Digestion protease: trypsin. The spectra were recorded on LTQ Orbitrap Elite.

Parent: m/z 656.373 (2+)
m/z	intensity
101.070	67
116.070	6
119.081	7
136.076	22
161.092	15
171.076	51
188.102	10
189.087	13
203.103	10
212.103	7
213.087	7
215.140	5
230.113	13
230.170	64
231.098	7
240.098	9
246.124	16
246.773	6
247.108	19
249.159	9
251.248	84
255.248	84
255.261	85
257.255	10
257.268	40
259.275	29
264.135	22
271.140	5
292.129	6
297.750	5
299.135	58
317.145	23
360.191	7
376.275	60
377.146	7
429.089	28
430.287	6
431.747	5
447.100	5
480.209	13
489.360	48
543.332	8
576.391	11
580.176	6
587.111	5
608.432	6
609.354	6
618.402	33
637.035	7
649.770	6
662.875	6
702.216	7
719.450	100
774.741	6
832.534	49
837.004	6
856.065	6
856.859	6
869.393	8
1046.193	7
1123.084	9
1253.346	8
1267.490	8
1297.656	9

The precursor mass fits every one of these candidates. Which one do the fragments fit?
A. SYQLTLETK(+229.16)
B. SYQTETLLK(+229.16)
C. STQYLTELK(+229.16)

STQYLTELK(+229.16), listed as C. Ion types: b and y; matched: 2 for A, 4 for B and 8 for C.

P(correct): 99%
Ions assigned:
immonium Q	101.070
immonium Y	136.076
a2	161.092
b2-H2O	171.076
b2	189.087
tag ion	230.170
b3-H2O	299.135
b3	317.145
y1	376.275
b4	480.209
y2	489.360
y3	618.402
y4	719.450
y5	832.534